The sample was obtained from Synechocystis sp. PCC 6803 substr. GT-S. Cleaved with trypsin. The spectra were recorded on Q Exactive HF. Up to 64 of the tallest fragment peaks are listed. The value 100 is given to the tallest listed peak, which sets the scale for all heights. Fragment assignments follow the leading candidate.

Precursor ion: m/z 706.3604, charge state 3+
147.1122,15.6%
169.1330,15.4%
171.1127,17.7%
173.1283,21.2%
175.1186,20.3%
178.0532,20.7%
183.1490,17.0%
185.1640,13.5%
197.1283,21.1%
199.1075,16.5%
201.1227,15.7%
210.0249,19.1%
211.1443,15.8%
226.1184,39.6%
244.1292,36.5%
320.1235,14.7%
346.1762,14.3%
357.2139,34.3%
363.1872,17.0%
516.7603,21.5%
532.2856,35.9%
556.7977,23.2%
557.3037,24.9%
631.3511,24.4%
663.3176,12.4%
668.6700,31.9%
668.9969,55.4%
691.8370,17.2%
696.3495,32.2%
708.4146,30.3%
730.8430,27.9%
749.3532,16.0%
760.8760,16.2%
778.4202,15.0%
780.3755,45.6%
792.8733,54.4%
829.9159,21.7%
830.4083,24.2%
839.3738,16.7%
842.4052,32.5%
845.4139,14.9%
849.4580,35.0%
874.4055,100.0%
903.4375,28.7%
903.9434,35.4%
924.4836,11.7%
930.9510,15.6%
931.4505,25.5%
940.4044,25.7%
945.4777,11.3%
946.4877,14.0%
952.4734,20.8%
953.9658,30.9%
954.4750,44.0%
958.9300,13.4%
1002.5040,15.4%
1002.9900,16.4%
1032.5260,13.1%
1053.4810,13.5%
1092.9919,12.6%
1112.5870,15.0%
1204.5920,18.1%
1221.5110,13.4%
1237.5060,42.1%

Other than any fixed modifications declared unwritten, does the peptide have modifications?
No, there is none to report.

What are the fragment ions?
147.1122 y_1+, 183.1490 a_2+, 211.1443 b_2+, 244.1292 y_2-H2O+, 346.1762 int. PTF, 363.1872 y_3+, 668.6700 y_18+++, 730.8430 y_13++, 780.3755 y_14++, 829.9159 y_15++, 903.4375 y_16++, 903.9434 y_16++ isotope, 940.4044 y_8+, 953.9658 y_17++, 954.4750 y_17++ isotope, 1002.5040 y_18++, 1053.4810 y_9+

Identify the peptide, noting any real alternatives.
IPTFVVGVNHLNYNADTDK
P(correct): 99%